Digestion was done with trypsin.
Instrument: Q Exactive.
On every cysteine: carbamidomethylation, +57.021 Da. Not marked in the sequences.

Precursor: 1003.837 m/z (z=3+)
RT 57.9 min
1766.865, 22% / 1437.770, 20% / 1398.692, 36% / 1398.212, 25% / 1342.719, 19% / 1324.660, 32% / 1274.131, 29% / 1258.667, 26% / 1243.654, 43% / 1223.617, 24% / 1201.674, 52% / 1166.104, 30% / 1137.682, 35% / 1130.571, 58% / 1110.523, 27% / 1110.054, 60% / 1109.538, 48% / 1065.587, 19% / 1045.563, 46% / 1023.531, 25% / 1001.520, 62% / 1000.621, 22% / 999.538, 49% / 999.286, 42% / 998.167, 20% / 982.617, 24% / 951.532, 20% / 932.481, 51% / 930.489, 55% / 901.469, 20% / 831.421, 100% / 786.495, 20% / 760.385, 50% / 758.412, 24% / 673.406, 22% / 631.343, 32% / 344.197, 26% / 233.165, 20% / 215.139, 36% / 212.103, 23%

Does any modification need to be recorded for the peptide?
None to report.

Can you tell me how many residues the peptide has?
Residue count: 27.

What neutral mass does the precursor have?
3008.489 Da, from (m/z − 1.00728) × 3.

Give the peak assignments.
215.14 is b2; 344.20 is b3-H2O; 631.34 is y5; 760.39 is y6; 831.42 is y7; 930.49 is y8; 998.17 is prec-NH3+++; 1001.52 is y9; 1023.53 is y18++; 1130.57 is y10; 1166.10 is y21++; 1223.62 is y22++; 1243.65 is y11; 1274.13 is y23++; 1324.66 is y24++; 1342.72 is y12; 1766.87 is b16

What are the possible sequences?
LTFTTDLGDFADRDVVIEAVAENEQLK
Estimated confidence: 99%
Close rivals: none close

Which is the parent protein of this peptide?
3-hydroxybutyryl-CoA dehydrogenase (Beta-hydroxybutyryl-CoA dehydrogenase) (BHBD) (FRAAL1983, Q0RPA0), residues 104 to 130.

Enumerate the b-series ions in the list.
b2 and b16.